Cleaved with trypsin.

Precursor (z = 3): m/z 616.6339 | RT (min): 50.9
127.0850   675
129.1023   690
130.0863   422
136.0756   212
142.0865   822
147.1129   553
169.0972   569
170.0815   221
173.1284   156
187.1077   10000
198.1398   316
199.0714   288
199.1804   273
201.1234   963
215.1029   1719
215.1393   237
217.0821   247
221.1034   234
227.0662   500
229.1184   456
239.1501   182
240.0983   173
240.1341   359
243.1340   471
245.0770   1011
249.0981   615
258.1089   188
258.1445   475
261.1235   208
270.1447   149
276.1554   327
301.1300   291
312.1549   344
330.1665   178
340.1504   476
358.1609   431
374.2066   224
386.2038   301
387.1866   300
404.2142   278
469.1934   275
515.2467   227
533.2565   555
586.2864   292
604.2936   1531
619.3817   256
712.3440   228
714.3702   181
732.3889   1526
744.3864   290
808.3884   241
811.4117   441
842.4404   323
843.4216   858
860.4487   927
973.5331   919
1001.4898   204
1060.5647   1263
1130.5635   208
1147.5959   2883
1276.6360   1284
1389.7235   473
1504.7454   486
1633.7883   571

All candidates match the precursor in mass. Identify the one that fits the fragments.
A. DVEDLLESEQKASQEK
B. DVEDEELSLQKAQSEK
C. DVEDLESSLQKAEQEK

C - DVEDLESSLQKAEQEK. Matched fragment ions of the b and y series: 8 for A, 6 for B and 15 for C.

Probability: 0.99
Interpreted peaks:
- 129.1023: y1-18
- 130.0863: y1-17
- 147.1129: y1
- 173.1284: internal-SL-28
- 187.1077: a2
- 199.0714: internal-ES-18
- 201.1234: internal-SL
- 215.1029: b2
- 215.1393: internal-LE-28
- 217.0821: internal-ES
- 227.0662: internal-ED-18
- 229.1184: internal-VE
- 240.0983: internal-EQ-18
- 243.1340: internal-LE
- 245.0770: internal-ED
- 258.1089: internal-EQ
- 258.1445: y2-18
- 276.1554: y2
- 312.1549: internal-LES-18
- 330.1665: internal-LES
- 340.1504: internal-EDL-18
- 358.1609: internal-EDL
- 386.2038: y3-18
- 387.1866: y3-17
- 404.2142: y3
- 515.2467: y4-18
- 533.2565: y4
- 586.2864: y5-18
- 604.2936: y5
- 732.3889: y6
- 808.3884: y14-18^2+
- 842.4404: y7-18
- 843.4216: y7-17
- 860.4487: y7
- 973.5331: y8
- 1060.5647: y9
- 1130.5635: y10-17
- 1147.5959: y10
- 1276.6360: y11
- 1389.7235: y12
- 1504.7454: y13
- 1633.7883: y14